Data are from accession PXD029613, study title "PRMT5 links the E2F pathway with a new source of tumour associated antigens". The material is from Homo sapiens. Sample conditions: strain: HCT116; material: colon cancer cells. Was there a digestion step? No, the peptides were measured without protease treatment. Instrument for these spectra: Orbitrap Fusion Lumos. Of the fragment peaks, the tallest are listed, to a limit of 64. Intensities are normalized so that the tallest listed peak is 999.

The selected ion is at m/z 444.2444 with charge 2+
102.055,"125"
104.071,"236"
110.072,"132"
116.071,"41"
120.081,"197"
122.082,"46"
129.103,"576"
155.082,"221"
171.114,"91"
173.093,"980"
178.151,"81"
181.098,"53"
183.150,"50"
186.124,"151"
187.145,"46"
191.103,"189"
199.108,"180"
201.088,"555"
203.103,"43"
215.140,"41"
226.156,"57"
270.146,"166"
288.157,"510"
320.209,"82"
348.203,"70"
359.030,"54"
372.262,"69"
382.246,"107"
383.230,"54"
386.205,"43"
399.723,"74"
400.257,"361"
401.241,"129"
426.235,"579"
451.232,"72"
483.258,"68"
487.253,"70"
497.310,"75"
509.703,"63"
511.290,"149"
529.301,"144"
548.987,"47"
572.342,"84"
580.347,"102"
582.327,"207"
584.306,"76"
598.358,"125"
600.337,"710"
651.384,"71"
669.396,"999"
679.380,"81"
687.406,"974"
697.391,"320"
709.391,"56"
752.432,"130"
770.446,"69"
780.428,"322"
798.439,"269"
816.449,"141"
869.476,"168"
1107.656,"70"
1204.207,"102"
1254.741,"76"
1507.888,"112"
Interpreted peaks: imm(E) 102.055; int. PT-CO 171.114; a2 173.093; int. PT-H2O 181.098; int. GK 186.124; int. TL-CO 187.145; y2 191.103; int. PT 199.108; b2 201.088; int. TL 215.140; y3-H2O 270.146; y3 288.157; y4-H2O 383.230; b4 386.205; b8^2 399.723; int. GKTL 400.257; y4 401.241; b5 487.253; a6 572.342; b6-H2O 582.327; b6 600.337; y7-H2O 669.396; b7-H2O 679.380; y7 687.406; b7 697.391; a8 770.446; b8-H2O 780.428; b8 798.439; y8 816.449
Best match: AEGKTLPTA
Confidence: 0.99
Molecular formula: C38H66N10O14; Share of listed intensity explained: 65%; Protein: Histone-lysine N-methyltransferase SETD1A (SETD1A, O15047); Residues: 780-788; Organism: Homo sapiens; Neutral mass: 886.474 Da; Residues the ladder does not order: G3-K4